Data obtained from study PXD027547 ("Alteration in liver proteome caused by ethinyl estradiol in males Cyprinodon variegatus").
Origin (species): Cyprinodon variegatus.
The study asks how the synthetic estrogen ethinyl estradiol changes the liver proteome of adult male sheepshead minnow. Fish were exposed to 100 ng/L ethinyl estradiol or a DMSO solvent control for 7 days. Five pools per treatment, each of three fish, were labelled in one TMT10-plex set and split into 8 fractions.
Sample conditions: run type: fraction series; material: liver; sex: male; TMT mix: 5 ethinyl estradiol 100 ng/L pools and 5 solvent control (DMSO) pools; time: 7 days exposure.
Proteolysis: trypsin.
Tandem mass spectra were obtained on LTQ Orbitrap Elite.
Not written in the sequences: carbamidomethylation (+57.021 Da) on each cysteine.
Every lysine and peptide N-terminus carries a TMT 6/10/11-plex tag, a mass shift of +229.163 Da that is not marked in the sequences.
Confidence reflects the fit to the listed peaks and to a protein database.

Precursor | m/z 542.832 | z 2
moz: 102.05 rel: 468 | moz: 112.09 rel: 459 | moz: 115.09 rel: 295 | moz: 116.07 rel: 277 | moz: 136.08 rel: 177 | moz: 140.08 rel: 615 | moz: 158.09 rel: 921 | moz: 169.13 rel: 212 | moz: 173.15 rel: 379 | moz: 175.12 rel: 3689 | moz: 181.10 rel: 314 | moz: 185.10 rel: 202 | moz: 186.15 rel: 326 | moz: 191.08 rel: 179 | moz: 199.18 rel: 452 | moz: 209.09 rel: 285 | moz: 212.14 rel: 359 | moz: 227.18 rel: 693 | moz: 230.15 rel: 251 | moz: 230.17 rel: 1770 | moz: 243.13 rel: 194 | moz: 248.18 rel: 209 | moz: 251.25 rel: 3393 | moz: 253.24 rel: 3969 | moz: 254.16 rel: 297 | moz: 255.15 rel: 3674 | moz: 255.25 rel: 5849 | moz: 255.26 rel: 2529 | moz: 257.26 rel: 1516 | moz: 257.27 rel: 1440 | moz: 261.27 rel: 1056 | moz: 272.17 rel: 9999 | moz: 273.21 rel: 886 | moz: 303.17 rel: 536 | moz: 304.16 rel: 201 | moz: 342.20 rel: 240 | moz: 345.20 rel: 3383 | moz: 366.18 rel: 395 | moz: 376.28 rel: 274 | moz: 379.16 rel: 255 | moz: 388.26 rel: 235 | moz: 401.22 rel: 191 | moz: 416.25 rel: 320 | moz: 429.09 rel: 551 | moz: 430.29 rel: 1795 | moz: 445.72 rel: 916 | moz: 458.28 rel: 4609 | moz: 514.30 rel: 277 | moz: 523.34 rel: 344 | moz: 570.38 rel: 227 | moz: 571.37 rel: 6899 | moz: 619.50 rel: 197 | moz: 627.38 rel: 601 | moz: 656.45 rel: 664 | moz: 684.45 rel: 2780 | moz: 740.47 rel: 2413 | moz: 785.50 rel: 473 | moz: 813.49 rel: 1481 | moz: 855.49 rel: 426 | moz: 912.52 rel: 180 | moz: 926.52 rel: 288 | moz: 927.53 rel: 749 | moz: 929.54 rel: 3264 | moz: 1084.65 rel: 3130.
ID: DLLLEPR
How sure: 99%
Modifications: only the fixed ones; Formula: C46[13C]4H86N11[15N]O14; Share of listed intensity explained: 60%; Bonds covered: 6 of 6; From protein: Antithrombin-III (A0A3Q2DH05); Protein's organism: Cyprinodon variegatus
Peaks accounted for: 102.05 -> E immonium; 112.09 -> R-NH3 immonium; 158.09 -> y1-NH3+; 175.12 -> y1+; 199.18 -> internal LL-CO; 227.18 -> internal LL; 230.17 -> tag ion; 243.13 -> internal LE; 254.16 -> y2-H2O+; 255.15 -> y2-NH3+; 272.17 -> y2+; 345.20 -> b1+; 401.22 -> y3+; 430.29 -> a2+; 458.28 -> b2+; 514.30 -> y4+; 571.37 -> b3+; 627.38 -> y5+; 656.45 -> a4+; 684.45 -> b4+; 740.47 -> y6+; 785.50 -> a5+; 813.49 -> b5+; 1084.65 -> precursor+